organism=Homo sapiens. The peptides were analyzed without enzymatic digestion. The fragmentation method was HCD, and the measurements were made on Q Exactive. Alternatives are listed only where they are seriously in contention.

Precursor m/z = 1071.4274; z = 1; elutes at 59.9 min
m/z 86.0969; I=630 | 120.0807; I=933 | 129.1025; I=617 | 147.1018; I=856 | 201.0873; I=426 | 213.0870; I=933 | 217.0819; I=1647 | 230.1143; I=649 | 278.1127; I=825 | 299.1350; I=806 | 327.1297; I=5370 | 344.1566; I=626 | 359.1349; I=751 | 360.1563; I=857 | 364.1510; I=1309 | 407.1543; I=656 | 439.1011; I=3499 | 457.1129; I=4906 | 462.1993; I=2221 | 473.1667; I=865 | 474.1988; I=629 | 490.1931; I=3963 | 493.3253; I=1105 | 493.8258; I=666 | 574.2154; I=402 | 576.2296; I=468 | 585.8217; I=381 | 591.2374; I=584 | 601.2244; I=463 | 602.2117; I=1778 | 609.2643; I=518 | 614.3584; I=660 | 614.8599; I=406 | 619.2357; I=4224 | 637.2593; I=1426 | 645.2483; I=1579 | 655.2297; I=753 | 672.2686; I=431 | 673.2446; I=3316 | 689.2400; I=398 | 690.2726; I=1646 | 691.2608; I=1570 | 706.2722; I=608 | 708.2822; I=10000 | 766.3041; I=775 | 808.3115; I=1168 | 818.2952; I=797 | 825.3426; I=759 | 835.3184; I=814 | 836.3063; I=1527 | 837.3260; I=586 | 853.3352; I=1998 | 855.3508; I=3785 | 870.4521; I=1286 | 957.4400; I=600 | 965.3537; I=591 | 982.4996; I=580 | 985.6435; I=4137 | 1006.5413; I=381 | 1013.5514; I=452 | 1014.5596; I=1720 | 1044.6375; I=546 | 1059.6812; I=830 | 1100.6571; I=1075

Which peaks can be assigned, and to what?
y6 = 708.2822, y7 +F = 855.3508, b2 +SE = 217.0819, b3 +F = 364.1510, b5 +PD = 576.2296, b6 +N = 690.2726, b7 +Y = 853.3352, y2-H2O = 201.0873, y6-NH3 = 691.2608, b6-H2O = 672.2686, b6-NH3 = 673.2446, b7-H2O = 835.3184, b7-NH3 = 836.3063, b8-NH3 = 965.3537, a7 = 825.3426, internal PDN = 327.1297, internal FPD = 360.1563, internal NYE = 407.1543, internal FPDN = 474.1988, internal PDNY = 490.1931, internal PDNYE = 619.2357, imm(F) = 120.0807

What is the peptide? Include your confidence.
SEFPDNYEA, probability 0.99